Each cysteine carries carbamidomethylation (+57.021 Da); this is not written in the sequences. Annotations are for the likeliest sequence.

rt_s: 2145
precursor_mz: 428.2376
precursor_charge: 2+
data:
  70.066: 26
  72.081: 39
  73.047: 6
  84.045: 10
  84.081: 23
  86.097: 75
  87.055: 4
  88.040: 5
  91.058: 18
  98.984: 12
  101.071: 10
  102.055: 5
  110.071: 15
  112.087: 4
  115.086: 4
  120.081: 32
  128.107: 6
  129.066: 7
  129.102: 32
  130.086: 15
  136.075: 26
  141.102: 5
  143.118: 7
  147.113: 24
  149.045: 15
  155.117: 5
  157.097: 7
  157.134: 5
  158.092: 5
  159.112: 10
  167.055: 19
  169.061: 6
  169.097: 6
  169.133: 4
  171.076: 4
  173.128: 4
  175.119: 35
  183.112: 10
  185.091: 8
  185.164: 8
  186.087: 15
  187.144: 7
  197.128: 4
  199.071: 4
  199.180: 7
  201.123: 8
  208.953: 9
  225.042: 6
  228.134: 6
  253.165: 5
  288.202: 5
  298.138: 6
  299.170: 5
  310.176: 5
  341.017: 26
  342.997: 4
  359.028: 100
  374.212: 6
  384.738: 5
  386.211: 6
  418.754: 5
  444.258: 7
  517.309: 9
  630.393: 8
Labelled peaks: {"y1 +R": 175.119, "b2 +[-17.0265]-QS": 199.071, "b3 +V": 298.138, "y1-17": 158.092, "a1": 84.045, "a2": 171.076, "int VAG": 228.134, "immonium V": 72.081, "immonium L/I": 86.097, "immonium Q": 101.071, "immonium R-17": 112.087}
Peptide call: [-17.0265]-QSVAGLAAR, 0.40

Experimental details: The origin of the sample is Mus musculus. Sample conditions: strain: C57BL/6; material: jejunum enterocytes. Proteins were proteolysed with trypsin. The spectra were recorded with HCD fragmentation.